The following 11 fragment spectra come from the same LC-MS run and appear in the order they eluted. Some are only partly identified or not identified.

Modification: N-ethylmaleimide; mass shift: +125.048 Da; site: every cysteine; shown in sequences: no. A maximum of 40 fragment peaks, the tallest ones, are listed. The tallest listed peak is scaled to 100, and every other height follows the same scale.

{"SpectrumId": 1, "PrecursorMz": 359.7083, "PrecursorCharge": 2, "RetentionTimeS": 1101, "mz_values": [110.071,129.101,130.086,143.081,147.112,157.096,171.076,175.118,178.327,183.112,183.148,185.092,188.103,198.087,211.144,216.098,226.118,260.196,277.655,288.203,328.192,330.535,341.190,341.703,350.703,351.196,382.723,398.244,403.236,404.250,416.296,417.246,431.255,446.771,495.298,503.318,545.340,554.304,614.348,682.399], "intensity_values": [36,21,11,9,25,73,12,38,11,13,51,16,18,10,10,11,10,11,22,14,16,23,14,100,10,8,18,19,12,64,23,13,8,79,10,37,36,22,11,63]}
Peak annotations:
* 147.112 = y1
* 260.196 = y2
* 404.250 = y4
* 503.318 = y5
* 216.098 = b2
* 129.101 = y1-18
* 130.086 = y1-17
* 198.087 = b2-18
* 188.103 = a2
* 350.703 = p-18(2+)
* 351.196 = p-17(2+)
Call: NTVGSLK
Estimated confidence: likely, 70%
Observed mass: 717.402 Da

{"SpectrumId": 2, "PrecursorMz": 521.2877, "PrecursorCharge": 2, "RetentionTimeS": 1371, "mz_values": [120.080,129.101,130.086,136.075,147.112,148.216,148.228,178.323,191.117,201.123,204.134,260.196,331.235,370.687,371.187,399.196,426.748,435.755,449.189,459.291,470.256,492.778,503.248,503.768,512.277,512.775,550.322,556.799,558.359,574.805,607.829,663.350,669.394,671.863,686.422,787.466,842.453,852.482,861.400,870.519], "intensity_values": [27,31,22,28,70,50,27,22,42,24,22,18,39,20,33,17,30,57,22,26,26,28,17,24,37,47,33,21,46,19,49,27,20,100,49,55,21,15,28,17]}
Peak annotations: nothing assigned
Call: no reliable match
Observed mass: 1040.561 Da

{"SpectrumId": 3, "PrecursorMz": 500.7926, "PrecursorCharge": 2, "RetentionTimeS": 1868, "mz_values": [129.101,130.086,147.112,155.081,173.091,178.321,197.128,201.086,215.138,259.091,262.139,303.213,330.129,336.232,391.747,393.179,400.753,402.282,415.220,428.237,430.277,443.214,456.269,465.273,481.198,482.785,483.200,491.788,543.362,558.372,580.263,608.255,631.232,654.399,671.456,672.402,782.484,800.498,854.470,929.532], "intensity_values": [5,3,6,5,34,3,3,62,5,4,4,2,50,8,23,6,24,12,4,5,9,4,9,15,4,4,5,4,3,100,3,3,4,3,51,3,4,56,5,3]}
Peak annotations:
* 147.112 = y1
* 558.372 = y5
* 671.456 = y6
* 336.232 = y6(2+)
* 800.498 = y7
* 400.753 = y7(2+)
* 929.532 = y8
* 465.273 = y8(2+)
* 201.086 = b2
* 330.129 = b3
* 443.214 = b4
* 854.470 = b8
* 129.101 = y1-18
* 130.086 = y1-17
* 782.484 = y7-18
* 391.747 = y7-18(2+)
* 456.269 = y8-18(2+)
* 173.091 = a2
* 415.220 = a4
* 491.788 = p-18(2+)
* 259.091 = internal EE
Call: AEELRAAIK
Estimated confidence: possible, 40%
Observed mass: 999.571 Da

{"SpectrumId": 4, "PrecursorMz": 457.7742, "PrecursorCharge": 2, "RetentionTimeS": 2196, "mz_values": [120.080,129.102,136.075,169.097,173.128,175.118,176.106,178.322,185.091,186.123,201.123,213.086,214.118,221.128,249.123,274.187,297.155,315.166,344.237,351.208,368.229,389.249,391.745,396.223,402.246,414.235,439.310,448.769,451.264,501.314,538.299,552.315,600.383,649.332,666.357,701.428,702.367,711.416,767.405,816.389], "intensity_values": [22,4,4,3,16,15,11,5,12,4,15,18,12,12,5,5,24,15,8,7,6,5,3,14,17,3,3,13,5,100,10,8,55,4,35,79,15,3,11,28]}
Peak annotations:
* 175.118 = y1
* 274.187 = y2
* 402.246 = y3
* 501.314 = y4
* 600.383 = y5
* 701.428 = y6
* 214.118 = b3
* 315.166 = b4
* 414.235 = b5
* 391.745 = y7-18(2+)
* 297.155 = b4-18
* 396.223 = b5-18
* 186.123 = a3
* 448.769 = p-18(2+)
* 173.128 = internal VT-28
* 201.123 = internal VT
Call: GGVTVVQVR
Estimated confidence: probable, 95%
Modified residues: none
Chemical formula: C39H71N13O12
Observed mass: 913.534 Da
Order taken from the database: G1-V3

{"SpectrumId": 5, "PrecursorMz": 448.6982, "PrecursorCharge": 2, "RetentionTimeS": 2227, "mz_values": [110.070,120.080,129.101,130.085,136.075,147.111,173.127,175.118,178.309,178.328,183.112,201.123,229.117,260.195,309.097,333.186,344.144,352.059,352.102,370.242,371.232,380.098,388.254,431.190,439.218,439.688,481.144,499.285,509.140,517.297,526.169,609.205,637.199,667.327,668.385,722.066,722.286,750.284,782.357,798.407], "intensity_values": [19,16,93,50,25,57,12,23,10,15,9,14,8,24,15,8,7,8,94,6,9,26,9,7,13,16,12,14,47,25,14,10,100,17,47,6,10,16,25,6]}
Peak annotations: nothing assigned
Call: unknown
Observed mass: 895.382 Da

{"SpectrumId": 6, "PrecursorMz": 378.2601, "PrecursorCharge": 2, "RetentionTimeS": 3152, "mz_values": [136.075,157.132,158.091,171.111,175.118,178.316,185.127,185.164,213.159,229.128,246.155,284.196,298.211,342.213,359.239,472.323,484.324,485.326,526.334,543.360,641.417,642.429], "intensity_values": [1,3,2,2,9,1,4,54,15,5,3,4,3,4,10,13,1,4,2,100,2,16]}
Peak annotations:
* 175.118 = y1
* 246.155 = y2
* 359.239 = y3
* 472.323 = y4
* 543.360 = y5
* 642.429 = y6
* 213.159 = b2
* 284.196 = b3
* 158.091 = y1-17
* 229.128 = y2-17
* 342.213 = y3-17
* 526.334 = y5-17
* 185.164 = a2
* 157.132 = internal AL-28
* 171.111 = internal VA
* 185.127 = internal AL
* 298.211 = internal ALL
Call: LVALLAR
Estimated confidence: probable, 95%
Modified residues: none
Chemical formula: C35H66N10O8
Observed mass: 754.506 Da
Order taken from the database: none

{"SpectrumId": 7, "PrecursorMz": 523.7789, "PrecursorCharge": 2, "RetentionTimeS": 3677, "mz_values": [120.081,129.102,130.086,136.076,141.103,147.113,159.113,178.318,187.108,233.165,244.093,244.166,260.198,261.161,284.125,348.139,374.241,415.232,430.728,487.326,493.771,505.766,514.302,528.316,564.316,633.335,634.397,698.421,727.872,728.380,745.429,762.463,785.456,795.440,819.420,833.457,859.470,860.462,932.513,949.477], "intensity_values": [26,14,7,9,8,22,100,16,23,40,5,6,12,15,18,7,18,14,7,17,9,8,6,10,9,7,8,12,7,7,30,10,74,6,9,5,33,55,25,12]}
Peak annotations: nothing assigned
Call: no peptide assigned
Observed mass: 1045.543 Da

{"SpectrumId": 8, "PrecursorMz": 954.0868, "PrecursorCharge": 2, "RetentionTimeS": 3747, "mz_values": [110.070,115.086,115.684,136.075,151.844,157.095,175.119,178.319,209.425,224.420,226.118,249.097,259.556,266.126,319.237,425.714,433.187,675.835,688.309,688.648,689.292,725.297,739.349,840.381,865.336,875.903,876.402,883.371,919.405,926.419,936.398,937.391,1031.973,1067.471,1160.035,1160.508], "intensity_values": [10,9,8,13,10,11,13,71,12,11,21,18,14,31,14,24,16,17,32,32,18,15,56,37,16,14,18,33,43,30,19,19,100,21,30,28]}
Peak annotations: nothing assigned
Call: no confident match
Observed mass: 1906.159 Da

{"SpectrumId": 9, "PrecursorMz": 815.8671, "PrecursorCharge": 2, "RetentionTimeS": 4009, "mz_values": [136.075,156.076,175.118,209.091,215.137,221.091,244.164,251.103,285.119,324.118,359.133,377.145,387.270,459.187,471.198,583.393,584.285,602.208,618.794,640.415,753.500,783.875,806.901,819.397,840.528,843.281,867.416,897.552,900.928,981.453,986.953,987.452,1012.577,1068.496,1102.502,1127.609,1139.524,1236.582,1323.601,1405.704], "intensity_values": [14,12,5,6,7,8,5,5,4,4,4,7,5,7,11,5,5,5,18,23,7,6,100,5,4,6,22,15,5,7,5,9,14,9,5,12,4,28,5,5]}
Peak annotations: nothing assigned
Call: no confident match
Observed mass: 1629.720 Da

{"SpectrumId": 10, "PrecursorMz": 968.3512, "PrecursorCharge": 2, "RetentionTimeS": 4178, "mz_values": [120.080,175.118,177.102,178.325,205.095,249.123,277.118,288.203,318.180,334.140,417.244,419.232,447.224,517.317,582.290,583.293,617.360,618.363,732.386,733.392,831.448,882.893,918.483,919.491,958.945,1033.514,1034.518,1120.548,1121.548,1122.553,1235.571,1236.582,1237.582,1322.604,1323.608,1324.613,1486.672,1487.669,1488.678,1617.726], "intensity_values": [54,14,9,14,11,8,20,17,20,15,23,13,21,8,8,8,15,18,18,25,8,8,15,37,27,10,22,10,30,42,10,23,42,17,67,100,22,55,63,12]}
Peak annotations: nothing assigned
Call: no peptide assigned
Observed mass: 1934.688 Da

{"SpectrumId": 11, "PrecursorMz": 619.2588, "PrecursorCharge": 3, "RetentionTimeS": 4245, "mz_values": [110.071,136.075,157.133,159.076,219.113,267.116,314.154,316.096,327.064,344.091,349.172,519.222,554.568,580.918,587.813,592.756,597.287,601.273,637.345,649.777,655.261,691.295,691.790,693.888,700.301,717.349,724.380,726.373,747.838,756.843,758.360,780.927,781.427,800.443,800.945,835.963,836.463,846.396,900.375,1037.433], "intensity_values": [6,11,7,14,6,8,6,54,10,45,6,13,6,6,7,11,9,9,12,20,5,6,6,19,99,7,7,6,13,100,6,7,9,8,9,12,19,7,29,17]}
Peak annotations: nothing assigned
Call: unidentified
Observed mass: 1854.755 Da

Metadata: The study's record names Yarrowia lipolytica and Rhodotorula toruloides. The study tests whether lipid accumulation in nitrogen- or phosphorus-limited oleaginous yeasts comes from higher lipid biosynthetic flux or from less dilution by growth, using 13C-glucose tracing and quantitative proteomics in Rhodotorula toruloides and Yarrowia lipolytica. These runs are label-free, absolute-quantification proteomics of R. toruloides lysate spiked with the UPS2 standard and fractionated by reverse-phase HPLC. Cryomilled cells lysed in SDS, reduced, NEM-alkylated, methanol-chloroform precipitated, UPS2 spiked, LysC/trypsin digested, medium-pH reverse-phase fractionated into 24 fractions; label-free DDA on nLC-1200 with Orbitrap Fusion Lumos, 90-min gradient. Sample conditions: strain: IFO0880; material: cells; method: label-free data-dependent acquisition, Orbitrap Fusion Lumos. Digestion of the proteins employed trypsin. Note that fragmentation was by HCD.